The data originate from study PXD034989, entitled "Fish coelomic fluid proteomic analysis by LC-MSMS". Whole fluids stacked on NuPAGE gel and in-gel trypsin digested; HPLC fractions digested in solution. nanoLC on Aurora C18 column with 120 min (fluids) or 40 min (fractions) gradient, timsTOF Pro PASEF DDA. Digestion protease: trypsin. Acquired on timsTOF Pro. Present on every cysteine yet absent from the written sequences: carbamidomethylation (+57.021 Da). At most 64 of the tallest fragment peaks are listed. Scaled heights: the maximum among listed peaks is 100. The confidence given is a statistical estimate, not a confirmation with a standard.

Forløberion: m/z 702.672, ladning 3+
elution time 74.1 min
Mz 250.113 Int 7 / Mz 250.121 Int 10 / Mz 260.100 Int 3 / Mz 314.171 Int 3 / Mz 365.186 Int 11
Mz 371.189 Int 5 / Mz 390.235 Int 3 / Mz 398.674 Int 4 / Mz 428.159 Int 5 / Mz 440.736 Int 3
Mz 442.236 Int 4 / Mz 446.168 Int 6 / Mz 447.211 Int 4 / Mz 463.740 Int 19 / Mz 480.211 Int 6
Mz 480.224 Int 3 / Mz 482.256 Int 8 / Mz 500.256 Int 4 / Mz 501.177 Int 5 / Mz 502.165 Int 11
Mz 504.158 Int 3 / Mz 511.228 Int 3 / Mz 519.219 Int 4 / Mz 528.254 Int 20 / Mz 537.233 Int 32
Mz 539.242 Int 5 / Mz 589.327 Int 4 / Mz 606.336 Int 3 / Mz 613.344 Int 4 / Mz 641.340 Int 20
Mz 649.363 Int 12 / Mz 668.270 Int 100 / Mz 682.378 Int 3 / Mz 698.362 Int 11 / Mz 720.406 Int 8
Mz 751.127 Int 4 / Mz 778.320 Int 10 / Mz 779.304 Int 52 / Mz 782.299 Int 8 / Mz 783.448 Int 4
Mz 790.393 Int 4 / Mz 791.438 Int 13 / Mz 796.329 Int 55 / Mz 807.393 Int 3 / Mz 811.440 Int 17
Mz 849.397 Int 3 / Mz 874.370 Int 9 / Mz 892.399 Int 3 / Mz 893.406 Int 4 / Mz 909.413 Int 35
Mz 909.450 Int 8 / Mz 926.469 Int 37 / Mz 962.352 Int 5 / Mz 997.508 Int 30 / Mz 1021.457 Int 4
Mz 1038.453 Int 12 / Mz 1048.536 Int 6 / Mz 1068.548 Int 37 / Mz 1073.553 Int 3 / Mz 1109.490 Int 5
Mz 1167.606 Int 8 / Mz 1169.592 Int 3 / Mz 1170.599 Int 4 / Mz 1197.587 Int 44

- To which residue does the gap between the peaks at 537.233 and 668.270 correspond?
  It works out to 131.037, which fits methionine (M) (residue mass 131.040).

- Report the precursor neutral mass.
  The neutral mass is 2104.994 Da, from (m/z − 1.00728) × 3.

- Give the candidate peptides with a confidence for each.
  NYLHIGIDAAELQMGDSMK (very strong)

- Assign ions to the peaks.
  250.12 a2; 260.10 b2-18; 314.17 AEL internal; 365.19 y3; 371.19 ELQ internal; 398.67 y7(2+); 463.74 b8(2+); 480.21 y4; 511.23 b4-17; 519.22 y5-18; 528.25 b4; 537.23 y5; 613.34 a5; 641.34 b5; 668.27 y6; 698.36 b6; 778.32 y7-18; 779.30 y7-17; 783.45 a7; 796.33 y7; 811.44 b7; 849.40 y16-18(2+); 892.40 y8-17; 909.41 y8; 909.45 b8-17; 926.47 b8; 997.51 b9; 1038.45 y9; 1068.55 b10; 1109.49 y10; 1169.59 a11; 1170.60 a11+i; 1197.59 b11

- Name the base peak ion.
  The peak at m/z 668.270 belongs to y6, i.e. the last 6 residues (MGDSMK), charge 1+.

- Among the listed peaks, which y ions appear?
  y3, y4, y5, y6, y7, y8, y9 and y10.